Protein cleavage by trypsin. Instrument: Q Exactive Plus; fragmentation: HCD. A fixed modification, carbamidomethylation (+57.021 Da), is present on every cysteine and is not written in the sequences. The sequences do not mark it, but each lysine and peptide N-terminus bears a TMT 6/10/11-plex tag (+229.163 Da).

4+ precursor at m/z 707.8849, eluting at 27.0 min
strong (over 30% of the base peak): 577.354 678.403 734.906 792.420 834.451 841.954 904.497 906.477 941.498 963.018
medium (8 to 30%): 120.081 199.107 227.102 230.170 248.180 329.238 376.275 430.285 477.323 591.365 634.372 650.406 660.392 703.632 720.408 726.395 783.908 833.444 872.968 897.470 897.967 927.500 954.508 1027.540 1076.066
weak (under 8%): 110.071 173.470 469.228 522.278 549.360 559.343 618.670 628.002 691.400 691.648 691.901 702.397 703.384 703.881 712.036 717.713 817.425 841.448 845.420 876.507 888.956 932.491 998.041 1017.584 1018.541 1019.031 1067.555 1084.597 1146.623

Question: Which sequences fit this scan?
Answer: VTFTPEIEVDIRDHINENTK
Probability: 99%
Lower-ranked matches: -

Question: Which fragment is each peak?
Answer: b4+ (678.403) | b6+ (904.497) | y13++ (906.477) | y10++ (734.906) | b14++ (941.498) | b3+ (577.354) | y5+ (834.451) | y14++ (963.018) | y12++ (841.954) | y11++ (792.420) | y3+ (591.365) | int(PE) (227.102) | y1+ (376.275) | b13++ (872.968) | y4+ (720.408) | y16++ (1076.066) | y2+ (477.323) | intact tag (230.170) | y13-NH3++ (897.967) | b2+ (430.285) | b4-H2O+ (660.392) | y15++ (1027.540) | int(TP) (199.107) | y13-H2O++ (897.470) | y10-NH3++ (726.395) | b1+ (329.238) | y12-NH3++ (833.444) | a4+ (650.406) | y14-NH3++ (954.508) | p-NH3++++ (703.632) | y11-NH3++ (783.908) | immonium F (120.081) | y15-NH3++ (1019.031) | y16+++ (717.713) | immonium H (110.071) | b8+ (1146.623) | p-NH3++++ isotope (703.881) | y5-NH3+ (817.425) | a6+ (876.507) | p-H2O++++ (703.384) | y4-H2O+ (702.397) | b7+ (1017.584) | int(IRDH) (522.278) | int(PEIE) (469.228) | a3+ (549.360) | b15++ (998.041) | b3-H2O+ (559.343) | y7+ (1084.597) | b14+++ (628.002) | b14-H2O++ (932.491) | y15-H2O++ (1018.541)